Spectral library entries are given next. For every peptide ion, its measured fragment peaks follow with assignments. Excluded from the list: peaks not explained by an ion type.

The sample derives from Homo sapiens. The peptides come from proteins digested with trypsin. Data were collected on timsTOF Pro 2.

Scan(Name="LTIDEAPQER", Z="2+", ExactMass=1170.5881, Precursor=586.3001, peak_list=[
    (304.157,2,"y_2"),
    (310.209,3,"b_3-H2O"),
    (512.240,9,"y_4-NH3"),
    (529.270,33,"y_4"),
    (600.306,35,"y_5"),
    (729.349,39,"y_6"),
    (826.363,2,"y_7-H2O"),
    (827.348,6,"y_7-NH3"),
    (844.374,100,"y_7"),
    (957.457,76,"y_8"),
    (1058.497,26,"y_9")
])
Estimated confidence: confident, 99%

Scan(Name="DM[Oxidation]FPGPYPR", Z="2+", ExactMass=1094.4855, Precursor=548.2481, peak_list=[
    (263.071,5,"b_2"),
    (532.291,9,"y_4"),
    (589.308,19,"y_5"),
    (686.359,100,"y_6"),
    (833.421,37,"y_7")
])
Estimated confidence: confident, 98%

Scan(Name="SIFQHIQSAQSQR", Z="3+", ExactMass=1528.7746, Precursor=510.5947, peak_list=[
    (251.148,5,"internal HI"),
    (390.208,6,"y_3"),
    (413.189,37,"internal FQH"),
    (676.332,47,"y_6"),
    (726.389,5,"b_6"),
    (787.372,5,"y_7-NH3"),
    (804.393,71,"y_7"),
    (899.463,7,"y_8-H2O"),
    (917.479,48,"y_8"),
    (1037.507,16,"y_9-NH3"),
    (1054.533,57,"y_9"),
    (1164.587,18,"y_10-H2O"),
    (1312.628,10,"y_11-NH3"),
    (1329.652,100,"y_11")
])
Estimated confidence: confident, 99%

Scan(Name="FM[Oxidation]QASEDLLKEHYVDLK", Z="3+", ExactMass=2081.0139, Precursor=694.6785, peak_list=[
    (295.108,8,"b_2"),
    (423.162,4,"b_3"),
    (474.284,3,"y_4"),
    (751.392,9,"y_12++"),
    (774.406,6,"y_6"),
    (903.447,14,"y_7"),
    (911.909,7,"b_15++"),
    (1031.547,11,"y_8"),
    (1588.818,12,"y_13"),
    (1642.823,5,"y_14-NH3"),
    (1659.849,39,"y_14"),
    (1769.912,10,"y_15-H2O"),
    (1787.913,50,"y_15"),
    (1934.939,6,"y_16"),
    (2082.015,100,"precursor")
])
Estimated confidence: confident, 99%